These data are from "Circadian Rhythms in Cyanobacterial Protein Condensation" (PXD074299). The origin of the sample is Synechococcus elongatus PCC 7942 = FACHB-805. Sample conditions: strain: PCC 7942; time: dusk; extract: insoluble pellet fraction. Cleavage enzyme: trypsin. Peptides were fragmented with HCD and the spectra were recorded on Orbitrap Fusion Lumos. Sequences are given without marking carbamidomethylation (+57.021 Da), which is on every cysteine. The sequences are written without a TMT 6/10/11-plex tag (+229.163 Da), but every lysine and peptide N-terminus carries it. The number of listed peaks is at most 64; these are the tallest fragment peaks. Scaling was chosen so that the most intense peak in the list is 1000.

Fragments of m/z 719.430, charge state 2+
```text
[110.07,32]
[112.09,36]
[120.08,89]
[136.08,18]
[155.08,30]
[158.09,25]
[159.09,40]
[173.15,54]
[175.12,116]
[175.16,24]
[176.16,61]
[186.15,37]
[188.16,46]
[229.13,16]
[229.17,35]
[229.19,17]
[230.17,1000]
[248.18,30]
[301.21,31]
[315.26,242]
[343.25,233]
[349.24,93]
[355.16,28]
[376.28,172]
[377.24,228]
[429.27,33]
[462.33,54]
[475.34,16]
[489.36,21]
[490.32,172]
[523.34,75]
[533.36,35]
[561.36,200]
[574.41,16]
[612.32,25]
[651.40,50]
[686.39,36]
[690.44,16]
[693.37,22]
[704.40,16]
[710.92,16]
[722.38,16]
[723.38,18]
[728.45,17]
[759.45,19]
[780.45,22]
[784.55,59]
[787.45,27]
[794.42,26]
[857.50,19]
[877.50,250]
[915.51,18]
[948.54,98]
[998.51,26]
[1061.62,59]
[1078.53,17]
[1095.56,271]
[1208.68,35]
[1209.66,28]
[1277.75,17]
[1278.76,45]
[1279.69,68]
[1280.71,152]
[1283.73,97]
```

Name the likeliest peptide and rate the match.
FLAPEQFK
Estimated confidence: very high, 99%
Other candidates: none close

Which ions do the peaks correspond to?
120.08 immonium F | 230.17 cleaved tag | 349.24 a1+ | 355.16 int. PEQ | 376.28 y1+ | 377.24 b1+ | 462.33 a2+ | 490.32 b2+ | 523.34 y2+ | 533.36 a3+ | 561.36 b3+ | 651.40 y3+ | 710.92 p-NH3++ | 759.45 a5+ | 780.45 y4+ | 787.45 b5+ | 877.50 y5+ | 915.51 b6+ | 948.54 y6+ | 1061.62 y7+

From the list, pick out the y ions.
y1, y2, y3, y4, y5, y6 and y7.

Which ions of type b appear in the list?
b1, b2, b3, b5 and b6.

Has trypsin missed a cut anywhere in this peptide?
None were missed.

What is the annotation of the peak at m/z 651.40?
What appears at m/z 651.40 is y3+, namely the last 3 residues (QFK), charge 1+.